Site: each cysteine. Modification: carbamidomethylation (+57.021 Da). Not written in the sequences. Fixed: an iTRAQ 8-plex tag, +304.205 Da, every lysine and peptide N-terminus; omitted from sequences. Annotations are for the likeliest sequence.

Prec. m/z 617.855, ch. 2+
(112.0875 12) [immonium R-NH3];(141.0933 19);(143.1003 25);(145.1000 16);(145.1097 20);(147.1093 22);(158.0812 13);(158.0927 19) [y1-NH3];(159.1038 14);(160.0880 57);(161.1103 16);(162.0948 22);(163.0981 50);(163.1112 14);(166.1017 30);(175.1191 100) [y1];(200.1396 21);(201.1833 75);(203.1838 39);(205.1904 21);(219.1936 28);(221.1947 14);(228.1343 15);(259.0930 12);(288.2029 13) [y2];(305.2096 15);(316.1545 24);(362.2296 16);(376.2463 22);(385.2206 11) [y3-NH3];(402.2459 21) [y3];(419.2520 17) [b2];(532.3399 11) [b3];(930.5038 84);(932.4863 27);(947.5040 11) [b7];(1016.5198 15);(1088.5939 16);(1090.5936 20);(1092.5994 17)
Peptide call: GGLTAENIR, almost certain
PTMs: only the fixed ones | Chemical formula: C45[13C]7H91N16[15N]O17 | Calculated mass: 1233.6984 Da | Cleavages seen: 5 of 8 | Taxon: Microcystis aeruginosa | Neutral mass: 1233.695 Da

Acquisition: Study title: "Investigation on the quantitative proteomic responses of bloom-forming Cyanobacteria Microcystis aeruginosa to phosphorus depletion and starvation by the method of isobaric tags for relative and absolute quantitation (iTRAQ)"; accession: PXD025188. The sample derives from Microcystis aeruginosa. The sample: strain: FACHB-905; material: cells; medium: BG-11 with varied phosphorus; time: 7 days; mixed conditions: phosphorus 5.4 mg/L (2 replicates), 0.054 mg/L (3 replicates), 0 mg/L (3 replicates); fraction: SCX fraction 6. The peptides result from digestion with trypsin. MS instrument: Q Exactive HF | fragmentation: HCD.